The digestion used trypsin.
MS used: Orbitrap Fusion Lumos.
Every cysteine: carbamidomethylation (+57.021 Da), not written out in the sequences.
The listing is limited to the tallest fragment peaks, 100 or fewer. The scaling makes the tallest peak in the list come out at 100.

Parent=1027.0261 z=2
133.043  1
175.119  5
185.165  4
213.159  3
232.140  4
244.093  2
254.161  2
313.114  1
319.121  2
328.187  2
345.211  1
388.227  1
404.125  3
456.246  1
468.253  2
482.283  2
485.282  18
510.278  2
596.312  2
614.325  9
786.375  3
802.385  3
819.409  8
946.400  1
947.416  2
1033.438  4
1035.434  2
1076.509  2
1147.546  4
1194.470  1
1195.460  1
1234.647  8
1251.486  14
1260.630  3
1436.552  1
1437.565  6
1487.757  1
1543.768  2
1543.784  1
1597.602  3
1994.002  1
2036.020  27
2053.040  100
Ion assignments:
m/z 175.119: y1 +R
m/z 1234.647: y10
m/z 1543.768: y13 +PPD
m/z 254.161: b2 +RP
m/z 510.278: b5 +GQA
m/z 819.409: b8 +PPD
m/z 1076.509: b10 +QE
m/z 1147.546: b11 +A
m/z 1260.630: b12 +L
m/z 1487.757: b14 +QV
m/z 802.385: b8-NH3
m/z 482.283: a5
m/z 2053.040: p
Peptide: RPGQAPPDQEALQVVYER
Assignment confidence: good, 90%
Also possible: n/a
Chemical formula: C89H141N27O29
Calculated mass: 2052.0389 Da
Error: -0.6 ppm
Explained intensity: 53%
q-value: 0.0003
Neutral mass: 2052.038 Da
Stretches of unproven order: R1-P2, G3-A5, P6-D8, Q9-E10, Q13-V14, V15-E17
Probable co-eluting peptide: LVDQCWGCSCGDEPGVGR/2 at m/z 1026.42, with b2 213.159, y2 232.140, b3 328.187, y4 388.227, b4 456.246, y5 485.282, y6 614.325, y8 786.375, y9 946.400, y10 1033.438